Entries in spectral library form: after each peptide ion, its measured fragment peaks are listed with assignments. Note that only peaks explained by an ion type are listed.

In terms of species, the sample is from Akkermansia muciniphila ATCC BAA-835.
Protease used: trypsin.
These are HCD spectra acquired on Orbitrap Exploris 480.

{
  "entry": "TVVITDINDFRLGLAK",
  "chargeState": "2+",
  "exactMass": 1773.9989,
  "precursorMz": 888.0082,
  "mz": [1574.8815,1475.8263,1362.7393,1261.6881,1146.6637,1033.5844,919.5344,804.5135,787.9470,738.4129,681.8742,629.3450,611.3456,413.2770,300.1918,218.1506,213.1600,201.1233,185.1654,173.1284,147.1125,130.0859,129.1021,120.0807],
  "intensity": [17,41,100,46,32,41,12,36,50,44,23,12,11,16,87,10,29,91,31,50,18,9,57,21],
  "assignment": ["y14","y13","y12","y11","y10","y9","y8","y7","y14++","y13++","y12++","b6","b6-H2O","b4","b3","y2","internal-VI","b2","internal-VI-CO","a2","y1","y1-NH3","y1-H2O","imm. F"]
}
P(correct): 0.99

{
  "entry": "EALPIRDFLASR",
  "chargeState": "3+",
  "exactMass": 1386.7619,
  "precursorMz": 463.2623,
  "mz": [960.5246,924.4873,847.4399,777.4242,742.4221,708.3665,629.8677,629.3408,594.3478,593.3427,585.8372,537.8060,529.2941,528.8008,489.2801,482.2695,446.2721,432.7372,358.8733,333.1878,262.1517,245.1246,201.0871,183.0764,175.1184,173.0924,158.0923,120.0806,102.0551],
  "intensity": [1,2,2,3,2,2,5,4,17,3,1,100,6,4,14,3,5,7,19,12,3,1,8,3,4,5,1,4,2],
  "assignment": ["y8-NH3","b8-H2O","y7-NH3","b7-H2O","internal-PIRDFL","y6","y11++","internal-PIRDF","y10++","y5","y10-NH3++","y9++","y9-NH3++","y9-H2O++","y8++","internal-PIRD","y4","y7++","y9+++","y3","y2","y2-NH3","b2","b2-H2O","y1","a2","y1-NH3","imm. F","a1"]
}
P(correct): 0.99

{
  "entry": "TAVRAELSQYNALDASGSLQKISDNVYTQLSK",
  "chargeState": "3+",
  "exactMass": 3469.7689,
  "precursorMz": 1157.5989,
  "mz": [1532.7692,1513.7363,1304.6639,1267.6510,1260.6331,1260.1315,1250.6349,1154.5601,1151.9269,1119.5792,956.5172,952.5123,741.4210,739.3996,698.3730,653.3335,652.8356,576.3367,475.2885,347.2294,234.1457,216.1345,147.1135,136.0758,129.1023],
  "intensity": [32,18,26,34,61,24,20,64,100,36,33,33,29,29,16,47,46,30,18,27,40,27,17,21,81],
  "assignment": ["b14","y28-NH3++","b12","y11","b24++ iso1","b24++","y11-NH3","y10","prec-NH3+++","b10","b9","y8","b7","y6","y12++","b12++ iso1","b12++","y5","y4","y3","y2","y2-H2O","y1","imm. Y","y1-H2O"]
}
P(correct): 0.99